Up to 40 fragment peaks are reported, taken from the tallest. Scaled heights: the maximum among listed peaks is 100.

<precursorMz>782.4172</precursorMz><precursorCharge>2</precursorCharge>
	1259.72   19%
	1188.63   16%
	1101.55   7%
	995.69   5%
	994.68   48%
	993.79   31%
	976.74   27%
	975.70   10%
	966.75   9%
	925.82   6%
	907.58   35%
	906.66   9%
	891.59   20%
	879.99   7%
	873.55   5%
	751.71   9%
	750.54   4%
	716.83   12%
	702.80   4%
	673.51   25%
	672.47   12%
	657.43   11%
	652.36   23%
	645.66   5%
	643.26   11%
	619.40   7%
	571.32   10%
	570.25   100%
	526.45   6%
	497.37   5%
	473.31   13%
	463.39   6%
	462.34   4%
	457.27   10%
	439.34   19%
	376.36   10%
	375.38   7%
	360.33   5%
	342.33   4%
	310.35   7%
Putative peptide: (itraq8)-ASPLPHSPPDEL
P(correct): 99%
Modifications: an iTRAQ 8-plex tag on the N-terminus
Chemical formula: C63[13C]7H110N17[15N]O22
Monoisotopic mass: 1562.8247 Da
Precursor error: -3.1 ppm
Intensity explained: 62%
Bonds covered: 7 of 11
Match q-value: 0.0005
Protein: Protein canopy homolog 3 (Cnpy3, G3V828)
Position in protein: 350-361
Observed mass: 1562.820 Da
Order not fixed by the main ion series: P3-L4, P5-H6, P9-D10, E11-L12
Peak annotations: 473.31 [y4], 570.25 [y5], 657.43 [y6], 891.59 [y8], 1101.55 [y10], 1188.63 [y11], 376.36 [b1], 463.39 [b2], 673.51 [b4], 907.58 [b6], 994.68 [b7], 652.36 [b10^2], 873.55 [y8-H2O], 976.74 [b7-H2O], 571.32 [y5 isotope], 995.69 [b7 isotope]

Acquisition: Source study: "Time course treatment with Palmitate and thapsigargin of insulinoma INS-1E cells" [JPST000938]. Derived from Rattus rattus. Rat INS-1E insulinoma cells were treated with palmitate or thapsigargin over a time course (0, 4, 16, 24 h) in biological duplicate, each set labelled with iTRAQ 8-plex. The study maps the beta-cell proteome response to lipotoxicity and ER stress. Recorded for this sample: material: INS-1E insulinoma cells; strain: INS-1E. Cleaved with trypsin. Data were collected with CID fragmentation on LTQ Orbitrap Velos. Fragments were measured at unit resolution, so match them within 0.5 m/z.